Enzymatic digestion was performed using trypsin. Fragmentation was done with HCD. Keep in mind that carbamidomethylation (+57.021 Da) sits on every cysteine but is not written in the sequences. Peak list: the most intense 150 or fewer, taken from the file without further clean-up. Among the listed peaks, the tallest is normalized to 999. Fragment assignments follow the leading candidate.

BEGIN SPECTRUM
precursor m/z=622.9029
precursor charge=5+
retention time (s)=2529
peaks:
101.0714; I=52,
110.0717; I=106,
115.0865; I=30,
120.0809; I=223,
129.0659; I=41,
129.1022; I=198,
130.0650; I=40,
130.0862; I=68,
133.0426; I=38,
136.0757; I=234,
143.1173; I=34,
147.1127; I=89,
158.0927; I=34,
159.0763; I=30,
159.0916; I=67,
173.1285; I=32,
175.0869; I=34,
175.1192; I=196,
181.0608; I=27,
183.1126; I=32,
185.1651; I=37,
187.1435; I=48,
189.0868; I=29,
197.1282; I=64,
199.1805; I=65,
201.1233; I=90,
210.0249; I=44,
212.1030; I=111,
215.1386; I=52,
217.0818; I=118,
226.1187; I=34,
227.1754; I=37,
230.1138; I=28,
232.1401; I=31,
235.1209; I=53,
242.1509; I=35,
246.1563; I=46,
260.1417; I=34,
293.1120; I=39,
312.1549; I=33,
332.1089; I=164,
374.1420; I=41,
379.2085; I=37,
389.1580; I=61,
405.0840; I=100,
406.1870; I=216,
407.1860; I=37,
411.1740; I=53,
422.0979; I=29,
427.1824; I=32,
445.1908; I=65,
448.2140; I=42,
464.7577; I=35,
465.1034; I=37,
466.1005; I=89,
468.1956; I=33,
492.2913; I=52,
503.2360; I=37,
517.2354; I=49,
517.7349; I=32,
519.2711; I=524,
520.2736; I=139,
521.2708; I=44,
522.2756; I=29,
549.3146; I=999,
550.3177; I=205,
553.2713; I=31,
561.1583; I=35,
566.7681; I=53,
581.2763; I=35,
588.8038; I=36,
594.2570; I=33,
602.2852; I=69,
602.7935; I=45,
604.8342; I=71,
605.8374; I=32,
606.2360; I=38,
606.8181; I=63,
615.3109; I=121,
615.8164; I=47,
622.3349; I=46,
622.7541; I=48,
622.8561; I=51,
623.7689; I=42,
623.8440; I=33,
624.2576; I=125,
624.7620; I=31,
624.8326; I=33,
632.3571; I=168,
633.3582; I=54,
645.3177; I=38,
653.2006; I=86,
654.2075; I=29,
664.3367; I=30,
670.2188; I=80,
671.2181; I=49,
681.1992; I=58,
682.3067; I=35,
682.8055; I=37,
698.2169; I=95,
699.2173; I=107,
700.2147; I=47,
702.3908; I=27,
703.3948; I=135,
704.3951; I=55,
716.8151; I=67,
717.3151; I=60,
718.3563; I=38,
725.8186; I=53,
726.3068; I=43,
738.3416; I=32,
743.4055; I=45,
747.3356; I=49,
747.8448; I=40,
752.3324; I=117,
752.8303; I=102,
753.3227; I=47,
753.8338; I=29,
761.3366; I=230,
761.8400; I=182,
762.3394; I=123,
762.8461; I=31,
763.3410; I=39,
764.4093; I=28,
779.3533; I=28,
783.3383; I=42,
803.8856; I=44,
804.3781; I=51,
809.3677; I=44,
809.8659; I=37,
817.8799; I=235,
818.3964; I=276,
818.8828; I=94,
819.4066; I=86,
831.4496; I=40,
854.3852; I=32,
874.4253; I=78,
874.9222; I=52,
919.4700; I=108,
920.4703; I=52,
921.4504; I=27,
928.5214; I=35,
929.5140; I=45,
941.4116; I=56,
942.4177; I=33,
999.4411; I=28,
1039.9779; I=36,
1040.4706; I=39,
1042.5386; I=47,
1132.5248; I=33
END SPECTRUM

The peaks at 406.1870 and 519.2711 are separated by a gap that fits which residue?
The two peaks differ by 113.0841; this matches leucine or isoleucine (L/I), residue mass 113.0841.

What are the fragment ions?
110.0717 (immonium H) | 133.0426 (immonium C(cam)) | 158.0927 (y(1)-NH3+) | 175.1192 (y(1)+) | 246.1563 (y(2)+) | 260.1417 (y(4)++) | 332.1089 (internal-TDD) | 389.1580 (y(3)-NH3+) | 406.1870 (y(3)+) | 445.1908 (internal-ITDD) | 517.2354 (b(8)++) | 517.7349 (b(8)++ 13C) | 519.2711 (y(4)+) | 520.2736 (y(4)+ 13C) | 566.7681 (b(9)++) | 602.2852 (b(10)++) | 632.3571 (y(5)+) | 633.3582 (y(5)+ 13C) | 682.3067 (b(11)++) | 682.8055 (b(11)++ 13C) | 703.3948 (y(6)+) | 704.3951 (y(6)+ 13C) | 716.8151 (b(12)-H2O++) | 717.3151 (b(12)-H2O++ 13C) | 718.3563 (b(6)-H2O+) | 725.8186 (b(12)++) | 752.3324 (b(13)-H2O++) | 752.8303 (b(13)-H2O++ 13C) | 761.3366 (b(13)++) | 761.8400 (b(13)++ 13C) | 762.3394 (b(13)++ 13C2) | 762.8461 (b(13)++ 13C3) | 809.3677 (b(14)-NH3++) | 809.8659 (b(14)-NH3++ 13C) | 817.8799 (b(14)++) | 874.4253 (b(15)++) | 874.9222 (b(15)++ 13C) | 919.4700 (y(8)+) | 920.4703 (y(8)+ 13C) | 1039.9779 (b(18)++) | 1040.4706 (b(18)++ 13C) | 1132.5248 (b(9)+)

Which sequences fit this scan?
LKENNHCHVACSALITDDLTDAIICAR (confident)

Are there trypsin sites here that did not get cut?
1 in total, after K2.